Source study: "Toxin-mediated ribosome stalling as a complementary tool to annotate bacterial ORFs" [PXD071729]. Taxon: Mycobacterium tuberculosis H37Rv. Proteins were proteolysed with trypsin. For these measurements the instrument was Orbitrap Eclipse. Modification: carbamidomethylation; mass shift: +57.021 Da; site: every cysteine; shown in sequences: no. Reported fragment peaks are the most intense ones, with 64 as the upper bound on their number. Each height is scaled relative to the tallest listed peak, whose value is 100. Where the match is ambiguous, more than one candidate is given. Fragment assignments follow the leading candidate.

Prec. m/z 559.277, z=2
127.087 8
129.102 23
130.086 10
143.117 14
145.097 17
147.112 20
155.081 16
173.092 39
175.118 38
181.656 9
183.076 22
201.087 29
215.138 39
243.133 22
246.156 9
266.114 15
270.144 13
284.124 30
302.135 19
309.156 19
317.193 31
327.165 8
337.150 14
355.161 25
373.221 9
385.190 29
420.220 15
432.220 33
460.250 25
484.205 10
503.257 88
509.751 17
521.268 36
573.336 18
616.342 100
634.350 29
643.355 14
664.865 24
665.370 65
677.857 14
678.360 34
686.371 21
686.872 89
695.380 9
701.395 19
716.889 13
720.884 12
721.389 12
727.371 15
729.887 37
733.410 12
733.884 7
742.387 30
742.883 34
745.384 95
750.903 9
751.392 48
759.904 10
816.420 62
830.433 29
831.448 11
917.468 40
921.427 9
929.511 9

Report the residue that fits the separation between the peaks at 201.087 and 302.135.
Observed 101.048, residue mass 101.048, matched to threonine (T).

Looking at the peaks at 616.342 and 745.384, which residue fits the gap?
Observed difference: 129.042. Matching residue: glutamate (E). Residue mass: 129.043.

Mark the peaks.
175.12 [y1], 246.16 [y2], 317.19 [y3], 432.22 [y4], 503.26 [y5], 616.34 [y6], 745.38 [y7], 816.42 [y8], 917.47 [y9], 201.09 [b2], 302.14 [b3], 727.37 [y7-H2O], 183.08 [b2-H2O], 284.12 [b3-H2O], 355.16 [b4-H2O], 484.21 [b5-H2O], 173.09 [a2], 215.14 [int(EL-CO)], 243.13 [int(EL)]

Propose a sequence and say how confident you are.
* EATAELADAAR [99%]

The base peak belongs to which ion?
What appears at m/z 616.342 is y6, namely the last 6 residues (LADAAR), charge 1+.

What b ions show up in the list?
b2 and b3.

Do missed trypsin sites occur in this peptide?
None.

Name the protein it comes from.
Peptide synthetase MbtF (Peptide synthase) (mbtF, O05819), residues 245 to 255.